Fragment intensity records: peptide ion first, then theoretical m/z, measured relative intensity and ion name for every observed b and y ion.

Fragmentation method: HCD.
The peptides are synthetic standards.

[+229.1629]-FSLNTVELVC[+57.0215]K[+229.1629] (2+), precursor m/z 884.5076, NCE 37
376.276 509 y1
377.239 629 b1
464.271 749 b2
536.306 999 y2
577.355 360 b3
635.375 460 y3
691.398 480 b4
748.459 460 y4
792.445 460 b5
877.501 400 y5
891.514 290 b6
976.570 200 y6
1020.556 579 b7
1077.618 160 y7
1133.640 310 b8
1191.661 160 y8
1232.709 170 b9
1304.745 50 y9
1391.777 120 y10

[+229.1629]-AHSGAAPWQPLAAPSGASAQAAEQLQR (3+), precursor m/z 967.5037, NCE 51
175.119 220 y1
219.637 100 b2^2
263.153 120 b3^2
291.664 549 b4^2
301.207 579 b1
303.178 50 y2
327.182 529 b5^2
362.701 230 b6^2
416.262 40 y3
438.266 460 b2
525.298 280 b3
544.320 80 y4
568.296 30 b9^2
582.320 709 b4
653.357 999 b5
673.363 20 y5
724.394 629 b6
744.400 30 y6
815.437 50 y7
821.447 20 b7
943.496 20 y8
1007.526 20 b8
1014.533 20 y9
1101.565 10 y10
1135.585 10 b9
1229.623 10 y12
1413.708 20 y14

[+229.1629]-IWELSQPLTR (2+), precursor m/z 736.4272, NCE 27
175.119 300 y1
343.254 999 b1
486.303 200 y4
529.334 100 b2
658.376 300 b3
701.394 100 y6
771.460 100 b4
814.478 100 y7
986.551 100 b6
1129.600 200 y9

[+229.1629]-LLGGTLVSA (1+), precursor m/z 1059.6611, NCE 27
343.254 170 b1
456.338 290 b2
513.360 120 b3
570.381 90 b4
671.429 270 b5
717.414 50 y8
784.513 569 b6
883.581 999 b7
970.613 320 b8

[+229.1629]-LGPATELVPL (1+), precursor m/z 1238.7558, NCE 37
229.155 60 y2
343.254 400 b1
400.276 320 b2
497.328 40 b3
568.366 200 b4
669.413 220 b5
798.456 999 b6
911.540 470 b7
1010.608 110 b8

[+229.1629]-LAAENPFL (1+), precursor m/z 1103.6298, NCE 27
279.170 10 y2
343.254 130 b1
376.223 80 y3
414.291 200 b2
485.328 220 b3
490.266 40 y4
614.371 500 b4
690.346 10 y6
728.414 999 b5
761.383 40 y7
825.467 90 b6
972.535 260 b7

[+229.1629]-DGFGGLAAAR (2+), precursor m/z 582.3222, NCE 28
175.119 999 y1
246.156 60 y2
317.193 60 y3
345.197 689 b1
388.230 40 y4
402.219 90 b2
501.314 10 y5
549.287 110 b3
558.336 40 y6
606.308 30 b4
615.357 120 y7
663.330 90 b5
762.426 40 y8
776.414 130 b6
819.447 260 y9
847.451 130 b7
918.488 190 b8
989.525 210 b9

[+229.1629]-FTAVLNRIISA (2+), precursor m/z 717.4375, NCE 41
177.087 140 y2
377.239 350 b1
478.286 240 b2
516.314 400 b7^2
549.323 569 b3
559.356 110 y5
572.856 100 b8^2
629.398 60 b9^2
648.392 999 b4
672.914 50 b10^2
673.399 90 y6
761.476 380 b5
786.483 80 y7
875.519 150 b6
885.552 120 y8
956.589 150 y9
1057.636 240 y10

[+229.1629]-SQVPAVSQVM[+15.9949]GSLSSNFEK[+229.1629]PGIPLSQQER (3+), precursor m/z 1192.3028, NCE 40
175.119 170 y1
304.162 20 y2
317.202 250 b1
432.220 20 y3
445.261 999 b2
544.329 699 b3
560.279 20 y4
641.382 40 b4
647.311 90 y5
712.419 280 b5
741.435 80 y11^2
760.395 40 y6
811.488 220 b6
857.448 549 y7
879.491 20 y13^2
898.520 80 b7
936.512 60 y14^2
970.532 50 y8
980.029 40 y15^2
1023.544 40 y16^2
1026.578 130 b8
1027.553 110 y9
1123.603 20 y18^2
1124.606 719 y10
1152.113 30 y19^2
1481.864 50 y11

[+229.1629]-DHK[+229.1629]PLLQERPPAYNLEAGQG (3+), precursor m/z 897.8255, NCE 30
204.098 421 y2
261.119 289 y3
332.156 158 y4
345.197 920 b1
420.261 841 b3^2
461.199 53 y5
468.787 79 b4^2
482.256 237 b2
525.329 289 b5^2
581.871 237 b6^2
645.900 158 b7^2
710.422 158 b8^2
788.472 342 b9^2
839.514 394 b3
921.044 184 b12^2
1002.575 210 b13^2
1059.597 841 b14^2
1105.610 53 y18^2
1116.139 289 b15^2
1174.140 105 y19^2
1180.660 999 b16^2
1216.179 342 b17^2
1244.689 394 b18^2
1642.818 53 y15
1852.955 53 y17

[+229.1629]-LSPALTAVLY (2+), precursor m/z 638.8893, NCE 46
182.081 50 y1
295.165 30 y2
343.254 160 b1
430.286 350 b2
527.339 20 b3
598.376 999 b4
711.460 390 b5
812.508 230 b6
883.545 110 b7

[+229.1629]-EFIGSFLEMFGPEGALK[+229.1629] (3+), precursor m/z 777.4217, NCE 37
359.213 100 b1
376.276 979 y1
422.260 290 y6^2
489.360 739 y2
506.281 220 b2
560.397 320 y3
617.418 999 y4
619.365 240 b3
676.387 210 b4
746.461 290 y5
763.419 599 b5
843.514 709 y6
900.535 779 y7
910.487 949 b6
1023.571 370 b7
1047.604 200 y8
1152.614 869 b8
1283.654 300 b9
1487.744 90 b11

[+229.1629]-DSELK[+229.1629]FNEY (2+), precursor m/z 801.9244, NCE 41
182.081 20 y1
345.197 490 b1
432.229 260 b2
516.310 200 b5^2
561.272 999 b3
589.845 60 b6^2
646.866 120 b7^2
674.356 420 b4
711.387 40 b8^2
929.493 80 y5
1031.614 20 b5
1042.577 40 y6
1171.620 10 y7
1258.652 30 y8

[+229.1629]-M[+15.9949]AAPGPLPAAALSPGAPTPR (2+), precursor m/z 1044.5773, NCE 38
175.119 90 y1
272.172 300 y2
373.219 10 y3
377.206 699 b1
448.243 989 b2
470.272 330 y4
519.280 999 b3
541.309 90 y5
598.331 50 y6
603.336 70 y13^2
616.333 20 b4
673.354 90 b5
695.383 490 y7
708.404 20 y15^2
782.416 260 y8
785.441 130 y17^2
820.960 30 y18^2
883.491 90 b7
895.500 130 y9
966.537 150 y10
1037.574 170 y11
1108.611 80 y12
1205.664 759 y13
1318.748 40 y14
1415.801 150 y15
1472.822 140 y16
1569.875 689 y17
1640.912 60 y18
1711.949 40 y19